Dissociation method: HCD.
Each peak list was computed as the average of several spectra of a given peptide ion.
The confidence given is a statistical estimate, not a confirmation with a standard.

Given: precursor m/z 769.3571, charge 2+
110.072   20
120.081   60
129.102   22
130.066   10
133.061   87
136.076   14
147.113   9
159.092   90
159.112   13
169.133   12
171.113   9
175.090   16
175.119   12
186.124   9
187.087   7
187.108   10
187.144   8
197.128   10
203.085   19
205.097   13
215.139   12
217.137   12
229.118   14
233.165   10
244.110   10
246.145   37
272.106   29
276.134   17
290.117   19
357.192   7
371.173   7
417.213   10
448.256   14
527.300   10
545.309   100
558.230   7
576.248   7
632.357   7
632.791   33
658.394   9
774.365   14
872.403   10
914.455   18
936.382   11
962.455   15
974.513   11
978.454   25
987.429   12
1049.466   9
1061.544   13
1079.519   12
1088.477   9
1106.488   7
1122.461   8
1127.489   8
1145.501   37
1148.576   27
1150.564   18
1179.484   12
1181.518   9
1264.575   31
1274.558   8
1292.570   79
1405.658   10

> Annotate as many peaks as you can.
159.092: imm W, 133.061: y1, 1292.570: b11, 120.081: imm F, 246.145: y2, 1145.501: b10, 1264.575: a11, 110.072: imm H, 229.118: y2-NH3, 136.076: imm Y, 205.097: internal-GF, 987.429: b8, 872.403: b7, 244.110: internal-GW, 1405.658: b12, 1088.477: b9, 1181.518: y10, 171.113: b2, 1127.489: b10-H2O, 1274.558: b11-H2O, 357.192: b3

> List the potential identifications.
LGWSQYHDTGFIN - firm

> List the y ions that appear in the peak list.
y1, y2 and y10.

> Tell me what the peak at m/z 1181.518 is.
The signal at m/z 1181.518 is annotated y10: the last 10 residues (SQYHDTGFIN), charge 1+.